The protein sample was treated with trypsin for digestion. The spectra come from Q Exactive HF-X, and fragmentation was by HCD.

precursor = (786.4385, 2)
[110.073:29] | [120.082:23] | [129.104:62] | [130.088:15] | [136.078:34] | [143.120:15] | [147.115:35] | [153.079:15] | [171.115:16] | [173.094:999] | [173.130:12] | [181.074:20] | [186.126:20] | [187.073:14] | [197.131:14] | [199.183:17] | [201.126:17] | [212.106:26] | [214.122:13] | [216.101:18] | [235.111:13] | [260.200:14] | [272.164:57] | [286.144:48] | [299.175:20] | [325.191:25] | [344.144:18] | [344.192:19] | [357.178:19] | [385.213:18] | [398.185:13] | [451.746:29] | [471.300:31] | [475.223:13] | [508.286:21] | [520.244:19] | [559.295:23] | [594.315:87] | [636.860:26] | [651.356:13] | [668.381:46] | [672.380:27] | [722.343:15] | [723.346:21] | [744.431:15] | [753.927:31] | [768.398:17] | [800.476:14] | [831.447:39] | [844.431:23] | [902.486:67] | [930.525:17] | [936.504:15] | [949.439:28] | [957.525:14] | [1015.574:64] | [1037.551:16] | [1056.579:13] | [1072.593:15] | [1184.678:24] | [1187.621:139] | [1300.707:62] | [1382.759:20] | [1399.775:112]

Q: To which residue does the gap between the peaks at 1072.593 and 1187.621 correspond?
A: The gap amounts to 115.028; the matching residue is aspartate (D) at residue mass 115.027.

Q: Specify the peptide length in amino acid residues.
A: It contains 15 residues.

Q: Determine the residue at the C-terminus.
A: That is glycine (G).

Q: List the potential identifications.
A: TNKPNIYAIGDIVPG (very high, 99%)

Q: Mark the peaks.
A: 136.078 is imm Y; 143.120 is int. IG-CO; 171.115 is int. IG; 173.094 is y2; 197.131 is int. VP; 212.106 is int. PN; 216.101 is b2; 235.111 is int. YA; 272.164 is y3; 286.144 is int. IGD; 325.191 is int. PNI; 385.213 is int. GDIV; 451.746 is b8^2; 508.286 is b9^2; 559.295 is int. PNIYA; 594.315 is b11^2; 651.356 is b6-NH3; 668.381 is b6; 672.380 is int. PNIYAI; 831.447 is b7; 902.486 is b8; 1015.574 is b9; 1072.593 is b10; 1187.621 is b11; 1300.707 is b12; 1382.759 is b13-NH3; 1399.775 is b13

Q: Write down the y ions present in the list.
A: y2 and y3.

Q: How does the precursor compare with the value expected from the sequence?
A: m/z calculated: 786.4250. Resulting error: +17.1 ppm.

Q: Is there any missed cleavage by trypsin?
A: Zero missed sites.

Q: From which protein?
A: Dihydrolipoyl dehydrogenase (lpdA, A0A7Z8G4T7, Carnobacterium divergens), residues 305 to 319.